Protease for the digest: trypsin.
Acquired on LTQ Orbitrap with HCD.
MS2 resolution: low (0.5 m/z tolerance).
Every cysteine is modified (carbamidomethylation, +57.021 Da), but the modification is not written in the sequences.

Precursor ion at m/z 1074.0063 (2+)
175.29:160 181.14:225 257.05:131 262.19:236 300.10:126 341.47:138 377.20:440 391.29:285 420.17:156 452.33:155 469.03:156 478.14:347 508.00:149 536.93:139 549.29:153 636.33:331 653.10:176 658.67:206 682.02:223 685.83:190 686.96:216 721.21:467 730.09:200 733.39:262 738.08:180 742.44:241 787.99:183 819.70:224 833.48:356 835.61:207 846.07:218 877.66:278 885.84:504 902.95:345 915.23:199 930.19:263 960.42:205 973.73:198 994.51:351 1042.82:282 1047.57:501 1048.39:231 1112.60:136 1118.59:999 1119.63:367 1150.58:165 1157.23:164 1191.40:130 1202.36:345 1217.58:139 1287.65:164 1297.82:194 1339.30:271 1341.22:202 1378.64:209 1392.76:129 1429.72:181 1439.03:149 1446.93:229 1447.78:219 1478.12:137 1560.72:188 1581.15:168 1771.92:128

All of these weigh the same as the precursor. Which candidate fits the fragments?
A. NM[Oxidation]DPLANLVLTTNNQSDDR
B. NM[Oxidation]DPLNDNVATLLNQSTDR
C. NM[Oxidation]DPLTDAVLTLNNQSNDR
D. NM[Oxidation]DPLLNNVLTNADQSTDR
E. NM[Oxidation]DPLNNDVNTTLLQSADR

The answer is B.

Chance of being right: 0.99
Annotated peaks:
- 175.29: y1
- 391.29: y3
- 478.14: y4
- 833.48: y7
- 1047.57: y9
- 1118.59: y10
- 1217.58: y11
- 1446.93: y13
- 1560.72: y14
- 885.84: y16++
- 262.19: b2
- 377.20: b3
- 1429.72: y13-NH3
- 1048.39: y9 M+1
- 1119.63: y10 M+1
- 1447.78: y13 M+1